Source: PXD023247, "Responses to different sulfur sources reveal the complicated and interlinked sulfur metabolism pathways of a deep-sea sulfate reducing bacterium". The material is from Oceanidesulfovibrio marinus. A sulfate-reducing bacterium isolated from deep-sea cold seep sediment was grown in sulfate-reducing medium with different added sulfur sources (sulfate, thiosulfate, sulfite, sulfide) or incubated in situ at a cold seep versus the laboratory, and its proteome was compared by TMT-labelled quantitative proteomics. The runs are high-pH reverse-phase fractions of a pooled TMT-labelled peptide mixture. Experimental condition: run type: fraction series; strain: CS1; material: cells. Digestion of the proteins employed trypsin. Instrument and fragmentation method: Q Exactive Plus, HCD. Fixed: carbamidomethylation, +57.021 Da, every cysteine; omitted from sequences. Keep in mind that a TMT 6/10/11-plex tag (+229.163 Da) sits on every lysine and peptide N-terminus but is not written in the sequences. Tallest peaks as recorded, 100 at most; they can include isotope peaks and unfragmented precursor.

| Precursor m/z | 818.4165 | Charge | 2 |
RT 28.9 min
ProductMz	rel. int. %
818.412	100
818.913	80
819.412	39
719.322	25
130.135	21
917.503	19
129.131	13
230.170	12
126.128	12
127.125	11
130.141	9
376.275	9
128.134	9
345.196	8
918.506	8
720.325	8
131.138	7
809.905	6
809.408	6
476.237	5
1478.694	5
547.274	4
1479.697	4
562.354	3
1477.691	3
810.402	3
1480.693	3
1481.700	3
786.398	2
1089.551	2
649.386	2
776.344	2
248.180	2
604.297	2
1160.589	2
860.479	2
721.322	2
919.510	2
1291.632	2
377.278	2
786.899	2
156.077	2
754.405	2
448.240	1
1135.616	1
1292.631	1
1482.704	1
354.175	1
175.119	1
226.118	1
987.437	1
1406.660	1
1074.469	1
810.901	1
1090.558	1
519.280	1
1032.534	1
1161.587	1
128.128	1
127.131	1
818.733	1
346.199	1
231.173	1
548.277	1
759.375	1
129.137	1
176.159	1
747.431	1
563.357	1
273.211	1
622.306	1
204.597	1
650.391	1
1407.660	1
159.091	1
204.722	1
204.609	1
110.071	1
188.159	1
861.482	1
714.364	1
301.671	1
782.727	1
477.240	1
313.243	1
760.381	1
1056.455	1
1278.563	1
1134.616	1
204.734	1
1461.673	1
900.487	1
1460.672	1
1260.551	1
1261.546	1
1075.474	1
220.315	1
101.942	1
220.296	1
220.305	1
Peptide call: DMAGDGPNSWK
Chance of being right: 99%
Molecular formula: C65[13C]8H112N16[15N]2O22S
Intensity explained: 90%
Backbone bonds with an ion: 9 of 10
Protein match: Sirohydrochlorin cobaltochelatase (E8L03_00305, A0ABX6NBB2)
Neutral mass: 1634.818 Da
Order taken from the database: P7-N8
Peak annotations: y1 at 376.275, y2 at 562.354, y3 at 649.386, y5 at 860.479, y6 at 917.503, y7 at 1032.534, y8 at 1089.551, y9 at 1160.589, y10 at 1291.632, b1 at 345.196, b2 at 476.237, b3 at 547.274, b4 at 604.297, b5 at 719.322, b6 at 776.344, b8 at 987.437, b9 at 1074.469, b10 at 1260.551, b9-H2O at 1056.455, a2 at 448.240, a3 at 519.280, p-H2O^2+ at 809.408, p-NH3^2+ at 809.905, p^2+ at 818.412, W immonium at 159.091, tag ion at 230.170, reporter at 126.128, reporter at 127.125, reporter at 127.131, reporter at 128.128, reporter at 128.134, reporter at 129.131, reporter at 129.137, reporter at 130.135, reporter at 130.141, reporter at 131.138, tag ion iso1 at 231.173, b1 iso1 at 346.199, y1 iso1 at 377.278, b2 iso1 at 477.240, b3 iso1 at 548.277, y2 iso1 at 563.357, y3 iso1 at 650.391, b5 iso1 at 720.325, b5 iso2 at 721.322, p-NH3^2+ iso1 at 810.402, p-NH3^2+ iso2 at 810.901, p^2+ iso1 at 818.913, p^2+ iso2 at 819.412, y5 iso1 at 861.482, y6 iso1 at 918.506, y6 iso2 at 919.510, b9 iso1 at 1075.474, y8 iso1 at 1090.558, y9 iso1 at 1161.587, b10 iso1 at 1261.546, y10 iso1 at 1292.631